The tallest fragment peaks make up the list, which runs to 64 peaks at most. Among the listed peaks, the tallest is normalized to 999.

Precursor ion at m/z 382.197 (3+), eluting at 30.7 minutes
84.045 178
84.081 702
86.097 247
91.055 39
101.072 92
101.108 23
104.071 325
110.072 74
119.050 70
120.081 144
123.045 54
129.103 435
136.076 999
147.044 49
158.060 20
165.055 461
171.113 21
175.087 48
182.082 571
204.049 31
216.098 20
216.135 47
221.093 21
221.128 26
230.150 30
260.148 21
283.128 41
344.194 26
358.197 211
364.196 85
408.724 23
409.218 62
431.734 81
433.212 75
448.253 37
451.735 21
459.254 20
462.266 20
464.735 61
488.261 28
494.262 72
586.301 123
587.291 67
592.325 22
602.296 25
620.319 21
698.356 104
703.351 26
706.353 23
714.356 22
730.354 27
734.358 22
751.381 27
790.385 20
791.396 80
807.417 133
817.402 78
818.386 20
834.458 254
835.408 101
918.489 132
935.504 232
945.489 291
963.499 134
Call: KSQSQRFTY - high, 99%
Modified residues: none; Theoretical neutral mass: 1143.5673 Da; Matched intensity: 53%; Cleavages seen: 7 of 8; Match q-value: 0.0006; From protein: Nuclear factor of activated T-cells, cytoplasmic 3 (NFATC3, Q12968); Position in protein: 689-697; Organism: Homo sapiens; Stretches of unproven order: K1-S2
Peak assignments:
84.05	Q-NH3 immonium
84.08	K-NH3 immonium
101.07	Q immonium
101.11	a1
120.08	F immonium
136.08	Y immonium
182.08	y1
216.14	b2
283.13	y2
344.19	b3
358.20	b6++
431.73	b7++
586.30	y4
698.36	b6-NH3
714.36	y5
935.50	a8
945.49	b8-H2O
963.50	b8

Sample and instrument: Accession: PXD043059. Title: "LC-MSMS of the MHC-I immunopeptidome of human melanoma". Material from Homo sapiens was analysed. Sample details: extract: MHC class I immunoprecipitated peptides. No protease digestion was performed before the peptides were measured. MS used: orbitrap.